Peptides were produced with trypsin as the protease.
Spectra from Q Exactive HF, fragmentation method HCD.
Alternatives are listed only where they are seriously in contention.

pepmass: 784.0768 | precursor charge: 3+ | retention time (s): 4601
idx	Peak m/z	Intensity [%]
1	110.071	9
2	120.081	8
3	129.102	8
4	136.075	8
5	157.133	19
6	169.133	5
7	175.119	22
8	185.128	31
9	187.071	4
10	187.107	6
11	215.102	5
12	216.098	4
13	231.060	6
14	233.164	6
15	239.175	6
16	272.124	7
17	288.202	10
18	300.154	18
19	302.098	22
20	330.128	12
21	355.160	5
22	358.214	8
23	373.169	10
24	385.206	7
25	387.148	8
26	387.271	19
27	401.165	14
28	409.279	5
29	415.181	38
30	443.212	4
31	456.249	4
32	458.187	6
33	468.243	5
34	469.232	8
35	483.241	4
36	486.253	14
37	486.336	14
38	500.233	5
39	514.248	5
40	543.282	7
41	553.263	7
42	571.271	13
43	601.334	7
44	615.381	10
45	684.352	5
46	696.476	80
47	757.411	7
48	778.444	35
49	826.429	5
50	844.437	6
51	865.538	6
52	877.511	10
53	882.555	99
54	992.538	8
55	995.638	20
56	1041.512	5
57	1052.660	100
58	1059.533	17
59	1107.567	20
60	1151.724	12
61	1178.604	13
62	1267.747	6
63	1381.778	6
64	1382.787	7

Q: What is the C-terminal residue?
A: Arginine, written R.

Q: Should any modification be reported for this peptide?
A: Negative.

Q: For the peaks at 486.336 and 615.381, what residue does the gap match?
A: Peak-to-peak difference 129.045; matches glutamate (E), residue mass 129.043.

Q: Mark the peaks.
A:
y(1)	175.119
y(2)	288.202
y(3)	387.271
y(4)	486.336
y(5)	615.381
y(6)	778.444
y(7)	877.511
y(8)	992.538
y(9)	1107.567
y(10)	1178.604
b(7)	757.411
b(8)	844.437
b(10)	1059.533
b(8)-H2O	826.429
b(10)-H2O	1041.512
int LAD	300.154
int ADD	302.098
int DDV	330.128
int ADDV	401.165
int LADD	415.181
imm Y	136.075

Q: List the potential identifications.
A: KLDLDTASSQLADDVYEVVLR
Certainty: 0.99

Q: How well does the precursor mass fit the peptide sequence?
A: The m/z calculates to 784.0761, so the error is +0.9 ppm.

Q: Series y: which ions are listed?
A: y1, y2, y3, y4, y5, y6, y7, y8, y9 and y10.

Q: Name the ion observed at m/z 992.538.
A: The peak at m/z 992.538 belongs to y(8), i.e. the last 8 residues (DVYEVVLR), charge 1+.

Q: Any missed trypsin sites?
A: 1 found, after K1.